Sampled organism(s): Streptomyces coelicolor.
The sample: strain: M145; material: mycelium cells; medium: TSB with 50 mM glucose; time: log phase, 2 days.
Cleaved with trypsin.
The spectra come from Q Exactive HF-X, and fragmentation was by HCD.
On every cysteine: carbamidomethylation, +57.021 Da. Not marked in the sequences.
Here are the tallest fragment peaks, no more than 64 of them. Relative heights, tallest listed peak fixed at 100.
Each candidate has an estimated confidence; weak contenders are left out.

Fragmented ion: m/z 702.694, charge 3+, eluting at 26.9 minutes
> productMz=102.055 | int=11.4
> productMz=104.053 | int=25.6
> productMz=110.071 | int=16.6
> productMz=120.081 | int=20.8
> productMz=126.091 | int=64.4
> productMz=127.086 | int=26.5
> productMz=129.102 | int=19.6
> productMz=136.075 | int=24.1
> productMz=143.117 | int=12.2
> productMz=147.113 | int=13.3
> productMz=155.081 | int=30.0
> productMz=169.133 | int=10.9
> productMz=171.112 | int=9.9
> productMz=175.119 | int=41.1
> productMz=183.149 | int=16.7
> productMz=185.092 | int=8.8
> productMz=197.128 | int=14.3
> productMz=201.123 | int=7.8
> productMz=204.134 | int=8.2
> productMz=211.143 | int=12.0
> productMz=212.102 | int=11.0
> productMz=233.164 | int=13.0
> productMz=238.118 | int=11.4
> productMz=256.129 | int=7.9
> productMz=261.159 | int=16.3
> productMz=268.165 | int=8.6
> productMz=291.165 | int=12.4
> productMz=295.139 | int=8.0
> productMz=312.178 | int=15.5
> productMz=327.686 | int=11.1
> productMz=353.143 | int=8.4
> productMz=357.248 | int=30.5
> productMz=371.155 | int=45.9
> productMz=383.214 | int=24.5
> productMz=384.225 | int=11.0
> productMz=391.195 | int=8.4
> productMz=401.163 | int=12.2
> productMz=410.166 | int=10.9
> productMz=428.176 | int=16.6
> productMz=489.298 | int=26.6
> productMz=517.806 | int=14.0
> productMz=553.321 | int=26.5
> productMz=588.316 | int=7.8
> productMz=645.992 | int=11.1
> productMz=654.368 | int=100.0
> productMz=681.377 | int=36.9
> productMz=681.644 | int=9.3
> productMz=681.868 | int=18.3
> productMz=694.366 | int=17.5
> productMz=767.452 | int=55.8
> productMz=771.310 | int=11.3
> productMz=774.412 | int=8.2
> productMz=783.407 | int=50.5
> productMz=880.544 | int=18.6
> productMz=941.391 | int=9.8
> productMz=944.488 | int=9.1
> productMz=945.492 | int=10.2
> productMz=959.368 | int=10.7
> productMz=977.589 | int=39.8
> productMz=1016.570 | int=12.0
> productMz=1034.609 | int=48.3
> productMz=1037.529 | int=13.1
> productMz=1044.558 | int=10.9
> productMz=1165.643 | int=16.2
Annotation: 175.119 y1+ +R, 312.178 y2+ +H, 383.214 y3+ +A, 553.321 y4+ +K(+42.01), 654.368 y5+ +T, 327.686 y5++, 767.452 y6+ +I, 384.225 y6++, 880.544 y7+ +L, 977.589 y8+ +P, 489.298 y8++, 1034.609 y9+ +G, 517.806 y9++, 1165.643 y10+ +M, 783.407 y14++, 645.992 y18+++, 171.112 b2+ +IG, 268.165 b3+ +P, 774.412 y14-H2O++, 143.117 a2+, 127.086 internal-GP-CO, 155.081 internal-GP, 183.149 internal-PL-CO, 185.092 internal-PS, 211.143 internal-PL, 212.102 internal-GPG, 238.118 internal-PGT-H2O, 256.129 internal-PGT, 371.155 internal-PGTD, 401.163 internal-TDPS, 102.055 E immonium, 104.053 M immonium, 110.071 H immonium, 126.091 K(ac)-NH3 immonium
Possible peptides:
  IGPGTDPSSEMGPLITK(+42.01)AHR: high, 99%
Calculated monoisotopic mass: 2105.0575 Da | Matched intensity: 67% | Bonds covered: 13 of 19 | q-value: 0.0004 | Protein: methylmalonate-semialdehyde dehydrogenase (CoA acylating) (msdA, Q9L1J1) | Position in protein: 311-330 | Precursor neutral mass: 2105.060 Da